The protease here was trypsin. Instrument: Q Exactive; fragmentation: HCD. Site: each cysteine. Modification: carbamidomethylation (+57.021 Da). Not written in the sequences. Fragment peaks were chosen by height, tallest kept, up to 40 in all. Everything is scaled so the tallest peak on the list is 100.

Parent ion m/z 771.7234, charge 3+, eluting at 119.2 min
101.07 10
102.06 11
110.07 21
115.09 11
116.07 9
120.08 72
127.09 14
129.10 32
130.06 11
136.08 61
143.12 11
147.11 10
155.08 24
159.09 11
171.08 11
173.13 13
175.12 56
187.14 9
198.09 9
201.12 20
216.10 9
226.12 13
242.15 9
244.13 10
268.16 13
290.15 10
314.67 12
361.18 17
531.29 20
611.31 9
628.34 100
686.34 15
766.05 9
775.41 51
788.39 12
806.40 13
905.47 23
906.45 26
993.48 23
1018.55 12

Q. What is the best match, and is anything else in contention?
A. KDLYANTVLSGGTSMFPGIADR
ID confidence: near certain

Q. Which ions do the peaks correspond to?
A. 628.34 [y6], 120.08 [immonium F], 136.08 [immonium Y], 175.12 [y1], 775.41 [y7], 906.45 [y8], 155.08 [int. PG], 905.47 [b8], 993.48 [y9], 531.29 [y5], 201.12 [int. TV], 361.18 [y3], 127.09 [int. PG-CO], 173.13 [int. TV-CO], 268.16 [int. PGI], 226.12 [b2-H2O], 806.40 [b7], 314.67 [y6(2+)], 788.39 [b7-H2O], 1018.55 [b9], 244.13 [b2], 290.15 [y2], 766.05 [prec-NH3(3+)], 242.15 [int. GIA], 216.10 [int. NT], 198.09 [int. NT-H2O], 611.31 [y6-NH3]

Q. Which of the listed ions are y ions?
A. y1, y2, y3, y5, y6, y7, y8 and y9.